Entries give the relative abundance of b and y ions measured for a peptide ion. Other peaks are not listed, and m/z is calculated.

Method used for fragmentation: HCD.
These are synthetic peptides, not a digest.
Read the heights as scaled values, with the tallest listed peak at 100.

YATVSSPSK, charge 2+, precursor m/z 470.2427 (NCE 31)
147.113 <59> (y1),
234.145 <10> (y2),
235.108 <42> (b2),
302.669 <1> (y6(2+)),
331.198 <43> (y3),
336.155 <9> (b3),
418.230 <21> (y4),
505.262 <50> (y5),
522.256 <1> (b5),
604.330 <23> (y6),
609.288 <1> (b6),
705.378 <100> (y7),
776.415 <34> (y8)

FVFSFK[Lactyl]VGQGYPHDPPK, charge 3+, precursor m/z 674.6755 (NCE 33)
147.113 <6> (y1),
244.166 <22> (y2),
247.144 <34> (b2),
341.218 <100> (y3),
394.213 <4> (b3),
456.245 <4> (y4),
593.304 <2> (y5),
690.357 <26> (y6),
697.857 <3> (y12(2+)),
853.420 <4> (y7),
910.442 <10> (y8),
1095.522 <32> (y10),
1194.590 <16> (y11),
1394.706 <2> (y12)

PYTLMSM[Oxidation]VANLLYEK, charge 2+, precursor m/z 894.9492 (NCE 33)
147.113 <21> (y1),
261.123 <100> (b2),
276.155 <14> (y2),
362.171 <48> (b3),
439.219 <25> (y3),
475.255 <9> (b4),
552.303 <15> (y4),
606.296 <3> (b5),
665.387 <7> (y5),
779.430 <11> (y6),
850.467 <11> (y7),
949.535 <6> (y8),
1096.571 <3> (y9),
1183.603 <8> (y10),
1314.643 <8> (y11),
1427.727 <3> (y12),
1528.775 <6> (y13)